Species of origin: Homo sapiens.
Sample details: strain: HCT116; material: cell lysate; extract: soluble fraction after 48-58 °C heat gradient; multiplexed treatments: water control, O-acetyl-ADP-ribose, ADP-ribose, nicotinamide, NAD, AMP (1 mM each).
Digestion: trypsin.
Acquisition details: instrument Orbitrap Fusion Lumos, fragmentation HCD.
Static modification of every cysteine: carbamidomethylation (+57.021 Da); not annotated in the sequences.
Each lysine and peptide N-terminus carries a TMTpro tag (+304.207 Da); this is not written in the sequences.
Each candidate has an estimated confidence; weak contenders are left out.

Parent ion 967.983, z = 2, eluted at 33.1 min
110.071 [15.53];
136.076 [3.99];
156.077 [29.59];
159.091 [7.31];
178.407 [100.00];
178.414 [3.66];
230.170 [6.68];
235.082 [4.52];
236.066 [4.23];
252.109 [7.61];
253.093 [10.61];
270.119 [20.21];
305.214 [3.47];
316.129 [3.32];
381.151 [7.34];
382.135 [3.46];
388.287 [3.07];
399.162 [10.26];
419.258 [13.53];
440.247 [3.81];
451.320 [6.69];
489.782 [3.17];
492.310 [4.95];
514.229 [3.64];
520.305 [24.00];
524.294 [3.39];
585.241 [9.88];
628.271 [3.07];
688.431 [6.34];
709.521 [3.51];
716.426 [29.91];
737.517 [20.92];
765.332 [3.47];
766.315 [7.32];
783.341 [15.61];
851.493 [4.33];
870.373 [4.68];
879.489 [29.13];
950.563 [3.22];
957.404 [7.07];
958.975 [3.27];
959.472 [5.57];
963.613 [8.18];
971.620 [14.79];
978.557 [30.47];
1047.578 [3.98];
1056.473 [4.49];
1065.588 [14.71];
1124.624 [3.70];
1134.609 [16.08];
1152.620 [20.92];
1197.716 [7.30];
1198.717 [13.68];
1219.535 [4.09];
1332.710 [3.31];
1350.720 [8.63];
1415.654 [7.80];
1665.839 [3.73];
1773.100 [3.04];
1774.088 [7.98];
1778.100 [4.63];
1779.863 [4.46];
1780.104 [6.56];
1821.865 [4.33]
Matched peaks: y(1)+ = 156.077 | y(2)+ = 270.119 | y(3)+ = 399.162 | y(4)+ = 585.241 | y(6)+ = 783.341 | y(7)+ = 870.373 | y(8)+ = 957.404 | y(9)+ = 1056.473 | y(10)+ = 1219.535 | y(12)+ = 1415.654 | b(1)+ = 419.258 | b(2)+ = 520.305 | b(4)+ = 716.426 | b(5)+ = 879.489 | b(6)+ = 978.557 | b(7)+ = 1065.588 | b(8)+ = 1152.620 | b(10)+ = 1350.720 | b(12)+ = 1665.839 | y(2)-H2O+ = 252.109 | y(2)-NH3+ = 253.093 | y(3)-H2O+ = 381.151 | y(3)-NH3+ = 382.135 | y(6)-H2O+ = 765.332 | y(6)-NH3+ = 766.315 | b(7)-H2O+ = 1047.578 | b(8)-H2O+ = 1134.609 | b(10)-H2O+ = 1332.710 | a(2)+ = 492.310 | a(4)+ = 688.431 | a(5)+ = 851.493 | a(6)+ = 950.563 | a(8)+ = 1124.624 | prec-H2O++ = 958.975 | prec-NH3++ = 959.472 | int. WE = 316.129 | int. PTWE = 514.229 | int. PTWEN = 628.271 | immonium H = 110.071 | immonium Y = 136.076 | immonium W = 159.091 | whole tag = 305.214
ID: NTPVYVSSPTWENH 0.99
Mods: only the fixed ones
Chemical formula: C81[13C]7H128N20[15N]2O27
Monoisotopic mass: 1933.9495 Da
Share of listed intensity explained: 64%
Cleavages seen: 11 of 13
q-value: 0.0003
Protein match: Aspartate aminotransferase, cytoplasmic (GOT1, P17174)
Position in protein: 131-144
Protein's organism: Homo sapiens
Observed mass: 1933.951 Da
Cleavage: one end was not made by the enzyme